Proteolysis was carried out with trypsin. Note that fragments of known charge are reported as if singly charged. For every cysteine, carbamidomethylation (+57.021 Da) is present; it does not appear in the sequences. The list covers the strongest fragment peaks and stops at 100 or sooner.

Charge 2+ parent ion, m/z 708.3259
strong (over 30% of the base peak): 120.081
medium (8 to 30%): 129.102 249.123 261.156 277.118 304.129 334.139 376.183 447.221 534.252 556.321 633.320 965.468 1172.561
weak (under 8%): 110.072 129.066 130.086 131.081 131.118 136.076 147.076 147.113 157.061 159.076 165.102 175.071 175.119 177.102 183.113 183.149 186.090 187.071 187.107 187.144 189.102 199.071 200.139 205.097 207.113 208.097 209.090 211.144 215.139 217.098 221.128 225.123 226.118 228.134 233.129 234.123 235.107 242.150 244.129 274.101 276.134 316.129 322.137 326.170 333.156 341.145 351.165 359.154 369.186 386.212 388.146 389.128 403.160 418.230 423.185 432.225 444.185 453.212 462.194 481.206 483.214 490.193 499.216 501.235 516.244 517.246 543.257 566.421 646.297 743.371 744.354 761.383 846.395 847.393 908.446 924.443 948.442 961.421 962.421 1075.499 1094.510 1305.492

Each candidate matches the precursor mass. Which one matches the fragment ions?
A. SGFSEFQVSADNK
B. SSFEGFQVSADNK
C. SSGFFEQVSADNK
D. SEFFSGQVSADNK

Chosen: B (SSFEGFQVSADNK). Totals of matched b and y ions: 8 for A, 12 for B, 8 for C and 8 for D.

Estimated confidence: 0.99
Peak identities: 120.081 is immonium F | 534.252 is y5 | 261.156 is y2 | 304.129 is b3-H2O | 965.468 is y9 | 277.118 is FE internal | 129.102 is y1-H2O | 249.123 is FE-CO internal | 633.320 is y6 | 334.139 is FEG internal | 447.221 is y4 | 376.183 is y3 | 147.076 is a2 | 333.156 is GFQ internal | 207.113 is SF-CO internal | 744.354 is y7-NH3 | 147.113 is y1 | 175.071 is b2 | 276.134 is FQ internal | 1094.510 is y10 | 908.446 is y8 | 322.137 is b3 | 761.383 is y7 | 244.129 is y2-NH3 | 235.107 is SF internal | 130.086 is y1-NH3 | 359.154 is y3-NH3 | 177.102 is GF-CO internal | 274.101 is SAD internal | 187.071 is EG internal | 205.097 is GF internal | 159.076 is SA internal | 157.061 is b2-H2O | 316.129 is FEG-H2O internal | 743.371 is y7-H2O | 228.134 is QV internal | 948.442 is y9-NH3 | 432.225 is GFQV internal | 516.244 is y5-H2O | 388.146 is SADN internal | 490.193 is b5-H2O | 481.206 is FEGF internal | 200.139 is QV-CO internal | 187.107 is VS internal | 131.081 is SA-CO internal | 217.098 is SF-H2O internal